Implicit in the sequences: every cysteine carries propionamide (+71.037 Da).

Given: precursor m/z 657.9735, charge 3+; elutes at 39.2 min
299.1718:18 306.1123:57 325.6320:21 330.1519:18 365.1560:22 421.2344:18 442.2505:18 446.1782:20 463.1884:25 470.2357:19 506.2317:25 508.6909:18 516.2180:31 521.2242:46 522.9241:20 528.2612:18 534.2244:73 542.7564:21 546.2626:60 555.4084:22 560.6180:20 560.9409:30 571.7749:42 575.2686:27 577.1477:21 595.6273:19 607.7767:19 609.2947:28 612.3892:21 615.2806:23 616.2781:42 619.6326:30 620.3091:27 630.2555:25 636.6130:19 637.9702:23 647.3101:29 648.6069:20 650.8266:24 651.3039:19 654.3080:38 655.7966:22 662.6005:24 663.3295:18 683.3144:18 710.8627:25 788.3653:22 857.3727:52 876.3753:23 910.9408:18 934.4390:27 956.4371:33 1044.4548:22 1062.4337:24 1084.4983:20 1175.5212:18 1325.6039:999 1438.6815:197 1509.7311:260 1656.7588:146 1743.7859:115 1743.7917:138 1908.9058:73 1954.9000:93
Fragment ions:
546.2626,y(4)
683.3144,y(5)
857.3727,y(6)
956.4371,y(7)
1084.4983,y(8)
542.7564,y(8)++
1325.6039,y(11)
1438.6815,y(12)
1509.7311,y(13)
1656.7588,y(14)
1743.7917,y(15)
619.6326,y(16)+++
463.1884,b(4)
534.2244,b(5)
647.3101,b(6)
528.2612,y(4)-H2O
654.3080,y(11)-H2O++
516.2180,b(5)-H2O
506.2317,a(5)
306.1123,SM[Oxidation]A internal
Leading candidate: DLSM[Oxidation]ALPSGQVCHDQQR
Match confidence: 99%
PTMs: oxidation on M4 | Formula: C79H130N26O29S2 | Theoretical neutral mass: 1970.8938 Da | Precursor error: +2.4 ppm | Intensity explained: 65% | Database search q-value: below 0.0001 | Organism: Homo sapiens

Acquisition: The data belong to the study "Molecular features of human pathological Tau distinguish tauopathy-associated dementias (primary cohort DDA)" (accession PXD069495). The sample was sourced from Homo sapiens. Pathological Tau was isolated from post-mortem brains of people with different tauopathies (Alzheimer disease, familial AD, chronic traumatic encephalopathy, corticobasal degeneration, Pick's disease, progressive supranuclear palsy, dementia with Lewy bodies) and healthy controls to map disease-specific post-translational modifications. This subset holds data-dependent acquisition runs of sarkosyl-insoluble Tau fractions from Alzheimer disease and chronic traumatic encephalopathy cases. Conditions of this sample: material: cerebral cortex; clinical group: chronic traumatic encephalopathy; extract: sarkosyl-insoluble fraction. The enzyme used for digestion was trypsin. Mass spectrometer: timsTOF Pro.